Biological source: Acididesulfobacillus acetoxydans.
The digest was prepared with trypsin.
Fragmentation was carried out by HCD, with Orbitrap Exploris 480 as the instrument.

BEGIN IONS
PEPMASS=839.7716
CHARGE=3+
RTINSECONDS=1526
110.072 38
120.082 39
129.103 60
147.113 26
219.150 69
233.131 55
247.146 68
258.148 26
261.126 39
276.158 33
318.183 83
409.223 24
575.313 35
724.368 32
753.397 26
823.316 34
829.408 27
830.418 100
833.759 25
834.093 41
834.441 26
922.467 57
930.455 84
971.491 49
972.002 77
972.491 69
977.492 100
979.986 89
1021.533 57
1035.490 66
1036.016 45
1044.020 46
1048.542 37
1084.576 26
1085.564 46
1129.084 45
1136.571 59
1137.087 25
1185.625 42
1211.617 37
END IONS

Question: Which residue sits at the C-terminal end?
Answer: Arginine, symbol R.

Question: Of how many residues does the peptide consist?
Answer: 22 amino acid residues.

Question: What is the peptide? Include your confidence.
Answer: FVALQVAEPDVHYAPVKEDAYR
Match confidence: high, 99%

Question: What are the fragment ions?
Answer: 110.07 imm. H, 120.08 imm. F, 219.15 a2, 247.15 b2, 258.15 int(KE), 318.18 b3, 409.22 y3, 724.37 y12++, 830.42 y14++, 833.76 precursor-H2O+++, 834.09 precursor-NH3+++, 930.46 y16++, 971.49 y17-NH3++, 977.49 y8, 979.99 y17++, 1035.49 y18-NH3++, 1044.02 y18++, 1048.54 y9, 1185.63 y21++, 1211.62 y10

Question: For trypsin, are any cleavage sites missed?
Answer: The number of missed sites is 1: after K17.

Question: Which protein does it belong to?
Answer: CBS domain protein (DEACI_1908, A0A8S0WND8), residues 68 to 89.

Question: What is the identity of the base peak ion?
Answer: Assignment for m/z 977.492: y8, i.e. the last 8 residues (PVKEDAYR), charge 1+.

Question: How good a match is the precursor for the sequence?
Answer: A theoretical m/z of 839.7639 puts the error at +9.1 ppm.